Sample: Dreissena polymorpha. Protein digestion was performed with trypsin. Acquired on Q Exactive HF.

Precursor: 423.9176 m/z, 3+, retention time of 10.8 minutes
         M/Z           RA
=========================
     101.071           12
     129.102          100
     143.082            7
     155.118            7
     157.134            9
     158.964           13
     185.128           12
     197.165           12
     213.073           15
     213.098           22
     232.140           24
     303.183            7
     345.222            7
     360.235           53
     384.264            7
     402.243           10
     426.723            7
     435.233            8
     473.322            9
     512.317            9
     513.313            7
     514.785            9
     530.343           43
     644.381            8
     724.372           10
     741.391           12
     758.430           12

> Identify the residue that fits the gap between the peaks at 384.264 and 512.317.
Taking the difference yields 128.053, in agreement with glutamine (Q), residue mass 128.059.

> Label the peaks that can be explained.
129.102: y1-H2O+ | 360.235: y3+ | 530.343: y5+ | 758.430: y7+ | 101.071: Imm-Q | 741.391: y7-NH3+ | 512.317: b5+ | 473.322: y4+ | 514.785: y10++ | 435.233: y8-NH3++ | 644.381: y6+ | 513.313: y5-NH3+ | 384.264: b4+

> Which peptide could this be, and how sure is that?
KLAAQNNGIGRK
How sure: 99%
Could also be: none

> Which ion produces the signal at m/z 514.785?
The m/z 514.785 peak is y10++, meaning the last 10 residues (AAQNNGIGRK), charge 2+.

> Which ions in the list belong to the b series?
b4 and b5.